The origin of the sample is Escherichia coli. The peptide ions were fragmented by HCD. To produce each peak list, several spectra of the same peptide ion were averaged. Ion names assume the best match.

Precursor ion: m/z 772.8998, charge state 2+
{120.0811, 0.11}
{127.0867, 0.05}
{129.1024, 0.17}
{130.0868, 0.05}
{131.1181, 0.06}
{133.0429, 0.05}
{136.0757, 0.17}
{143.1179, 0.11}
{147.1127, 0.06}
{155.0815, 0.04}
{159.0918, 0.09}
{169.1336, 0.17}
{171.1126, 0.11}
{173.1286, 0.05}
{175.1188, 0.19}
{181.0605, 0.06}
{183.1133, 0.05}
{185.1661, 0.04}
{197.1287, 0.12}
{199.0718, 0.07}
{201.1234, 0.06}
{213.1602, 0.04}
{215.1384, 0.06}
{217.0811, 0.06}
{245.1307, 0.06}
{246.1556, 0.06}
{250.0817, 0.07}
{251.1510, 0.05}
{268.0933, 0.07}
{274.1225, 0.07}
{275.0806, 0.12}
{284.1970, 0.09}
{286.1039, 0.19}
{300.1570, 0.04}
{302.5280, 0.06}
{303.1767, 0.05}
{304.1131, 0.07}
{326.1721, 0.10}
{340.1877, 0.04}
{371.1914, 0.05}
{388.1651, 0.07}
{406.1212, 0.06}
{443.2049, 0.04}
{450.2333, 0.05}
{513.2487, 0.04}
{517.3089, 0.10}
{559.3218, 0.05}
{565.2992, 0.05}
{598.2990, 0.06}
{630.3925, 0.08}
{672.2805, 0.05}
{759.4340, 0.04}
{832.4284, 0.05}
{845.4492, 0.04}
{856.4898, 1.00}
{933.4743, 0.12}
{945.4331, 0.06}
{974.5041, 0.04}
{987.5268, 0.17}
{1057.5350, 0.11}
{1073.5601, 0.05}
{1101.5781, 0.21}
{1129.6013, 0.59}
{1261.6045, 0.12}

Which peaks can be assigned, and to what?
y1: 175.1188
y2: 246.1556
y5: 517.3089
y6: 630.3925
y7: 759.4340
y8: 856.4898
y9: 987.5268
y10: 1101.5781
y11: 1261.6045
b2: 171.1126
b3: 284.1970
b6-NH3: 672.2805
a2: 143.1179
internal PEI: 340.1877
internal LC(+57.02)N: 388.1651
internal C(+57.02)NM: 406.1212
imm(C(cam)): 133.0429

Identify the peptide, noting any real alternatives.
1. GLLC(+57.02)NMPEISAIAR | 0.99